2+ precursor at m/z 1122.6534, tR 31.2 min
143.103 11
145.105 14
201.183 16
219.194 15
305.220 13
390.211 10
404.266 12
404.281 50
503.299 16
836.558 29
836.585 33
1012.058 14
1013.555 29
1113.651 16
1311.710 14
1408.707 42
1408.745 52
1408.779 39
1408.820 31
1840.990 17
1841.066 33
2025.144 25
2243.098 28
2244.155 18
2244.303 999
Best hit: (+304.21)-VK(+304.21)PGQYYALILGASR
Estimated probability: 90%
Theoretical neutral mass: 2243.3251 Da
Backbone bonds with an ion: 5 of 14
Measured neutral mass: 2243.292 Da
Peak labels:
143.103 11 ?
145.105 14 ?
201.183 16 ?
219.194 15 ?
305.220 13 ?
390.211 10 y4
404.266 12 ?
404.281 50 b1
503.299 16 y5
836.558 29 ?
836.585 33 b2
1012.058 14 ?
1013.555 29 ?
1113.651 16 ?
1311.710 14 y12
1408.707 42 ?
1408.745 52 ?
1408.779 39 ?
1408.820 31 ?
1840.990 17 ?
1841.066 33 y14
2025.144 25 ?
2243.098 28 ?
2244.155 18 ?
2244.303 999 ?

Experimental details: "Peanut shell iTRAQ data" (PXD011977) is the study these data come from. The sample was prepared from Arachis hypogaea. Conditions of this sample: run type: fraction series; material: shell; extract: high-pH reversed-phase peptide fraction; itraq channels: mixed treatment conditions. The protein sample was treated with trypsin for digestion. Measured on TripleTOF 5600.